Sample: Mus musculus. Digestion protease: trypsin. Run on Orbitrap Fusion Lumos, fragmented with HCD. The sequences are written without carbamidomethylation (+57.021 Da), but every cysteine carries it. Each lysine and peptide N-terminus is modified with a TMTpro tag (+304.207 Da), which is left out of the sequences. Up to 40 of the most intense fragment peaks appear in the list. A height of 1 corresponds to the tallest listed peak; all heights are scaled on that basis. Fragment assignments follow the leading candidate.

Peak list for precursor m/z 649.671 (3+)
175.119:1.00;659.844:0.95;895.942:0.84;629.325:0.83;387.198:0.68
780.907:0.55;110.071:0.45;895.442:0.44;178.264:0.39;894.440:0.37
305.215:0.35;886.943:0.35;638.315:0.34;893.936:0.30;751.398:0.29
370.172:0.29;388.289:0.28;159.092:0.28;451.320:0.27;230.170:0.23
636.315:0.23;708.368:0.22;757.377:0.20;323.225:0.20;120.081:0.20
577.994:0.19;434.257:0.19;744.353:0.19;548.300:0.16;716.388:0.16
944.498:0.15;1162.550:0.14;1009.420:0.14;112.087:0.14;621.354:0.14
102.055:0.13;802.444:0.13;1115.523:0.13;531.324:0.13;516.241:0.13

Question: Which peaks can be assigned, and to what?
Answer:
ion	m/z
y_1	175.119
y_3	387.198
y_4	516.241
y_5	629.325
y_6	744.353
y_9	1115.523
y_10++	636.315
y_12++	757.377
b_1	434.257
b_8++	659.844
b_9++	716.388
b_10++	780.907
b_12++	886.943
y_3-NH3	370.172
b_5-NH3	944.498
immonium E	102.055
immonium R-NH3	112.087
intact tag	305.215

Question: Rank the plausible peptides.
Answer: ELERELEDIEPDR
Estimated confidence: 0.99

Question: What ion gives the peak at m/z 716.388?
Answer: The annotation at m/z 716.388 is b_9++, which stands for the first 9 residues (ELERELEDI), charge 2+.

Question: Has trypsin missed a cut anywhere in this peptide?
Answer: 1, C-terminal to R4.

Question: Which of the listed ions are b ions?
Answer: b1, b8, b9, b10 and b12.